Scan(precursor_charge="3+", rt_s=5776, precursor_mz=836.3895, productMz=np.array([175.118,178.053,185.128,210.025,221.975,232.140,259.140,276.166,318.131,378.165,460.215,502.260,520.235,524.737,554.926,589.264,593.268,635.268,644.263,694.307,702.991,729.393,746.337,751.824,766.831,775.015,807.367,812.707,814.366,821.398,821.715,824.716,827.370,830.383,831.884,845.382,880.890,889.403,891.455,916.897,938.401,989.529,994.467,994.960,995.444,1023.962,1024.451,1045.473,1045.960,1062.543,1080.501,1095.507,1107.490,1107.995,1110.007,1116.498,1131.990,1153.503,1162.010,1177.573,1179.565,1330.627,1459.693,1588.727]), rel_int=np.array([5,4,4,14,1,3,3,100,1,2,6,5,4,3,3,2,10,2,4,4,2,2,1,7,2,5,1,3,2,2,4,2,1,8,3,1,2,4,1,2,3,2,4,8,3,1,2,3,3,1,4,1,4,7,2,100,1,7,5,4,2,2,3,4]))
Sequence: ALSETIDDISREEEQRDEDTR 99%
Molecular formula: C99H163N31O45; Calculated mass: 2506.1419 Da; Error: +1.9 ppm; Matched intensity: 77%; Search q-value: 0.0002; Neutral mass: 2506.147 Da; Stretches of unproven order: S3-T5, I6-D7, I9-E12, Q15-R16, E18-D19
Peak annotations: y1 at 175.118, b2 at 185.128, y2-NH3 at 259.140, y2 at 276.166, y5^2+ at 318.131, y7^2+ at 460.215, b5 at 502.260, y4 at 520.235, y8^2+ at 524.737, y9^2+ at 589.264, y5 at 635.268, y12-NH3^2+ at 766.831, y19^3+ at 775.015, y20^3+ at 812.707, b8-H2O at 827.370, parent-H2O^3+ at 830.383, y13^2+ at 831.884, b8 at 845.382, y14-NH3^2+ at 880.890, y14^2+ at 889.403, y15-NH3^2+ at 938.401, b17^2+ at 994.467, y16-NH3^2+ at 994.960, y17-NH3^2+ at 1045.473, b19-H2O^2+ at 1107.490, b19-NH3^2+ at 1107.995, y18-NH3^2+ at 1110.007, b19^2+ at 1116.498, y19-NH3^2+ at 1153.503, y19^2+ at 1162.010, b12 at 1330.627, b13 at 1459.693, b14 at 1588.727

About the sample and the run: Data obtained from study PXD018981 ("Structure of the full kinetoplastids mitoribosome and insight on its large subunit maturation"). Organisms in this study: Leishmania tarentolae and Trypanosoma cruzi cruzi. Proteolysis: trypsin. The spectra were recorded on Q Exactive.